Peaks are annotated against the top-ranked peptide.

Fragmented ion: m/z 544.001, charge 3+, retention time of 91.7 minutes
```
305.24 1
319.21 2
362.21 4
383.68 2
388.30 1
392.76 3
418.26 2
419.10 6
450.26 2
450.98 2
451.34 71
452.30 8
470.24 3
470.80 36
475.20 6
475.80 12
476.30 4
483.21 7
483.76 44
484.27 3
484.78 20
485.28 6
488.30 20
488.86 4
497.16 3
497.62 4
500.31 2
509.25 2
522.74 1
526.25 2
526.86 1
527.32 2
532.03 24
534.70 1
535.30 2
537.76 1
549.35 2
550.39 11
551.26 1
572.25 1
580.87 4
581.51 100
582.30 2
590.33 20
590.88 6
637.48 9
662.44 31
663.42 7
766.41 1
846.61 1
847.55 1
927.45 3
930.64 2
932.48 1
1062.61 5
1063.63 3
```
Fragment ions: 451.34 is y1 | 550.39 is y2 | 637.48 is y3 | 319.21 is y3^2 | 392.76 is y4^2 | 662.44 is b3 | 590.33 is b8^2 | 475.80 is y6-H2O^2 | 488.30 is b6-H2O^2 | 1062.61 is b7-H2O | 532.03 is b7-H2O^2 | 581.51 is b8-H2O^2 | 452.30 is y1+i | 551.26 is y2+i | 663.42 is b3+i | 1063.63 is b7-H2O+i
Candidates, best first:
* (+304.21)-MLIPSFSVK(+304.21) 0.99
Chemical formula: C64[13C]14H130N12[15N]4O18S; Monoisotopic mass: 1628.9821 Da; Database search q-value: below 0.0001; Protein: Putative cytochrome P450 (KY5_6369c, A0A291QIN3); Organism: Streptomyces formicae; Residues whose order the peaks leave open: M1-I3, P4-S5

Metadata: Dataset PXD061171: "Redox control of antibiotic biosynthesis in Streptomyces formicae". Biological source: Streptomyces formicae. Sample conditions: material: whole-cell biomass; medium: SFM agar; time: 5 days growth. Protein digestion was performed with trypsin. Acquisition details: instrument Orbitrap Eclipse, fragmentation CID. MS2 resolution: low (0.5 m/z tolerance).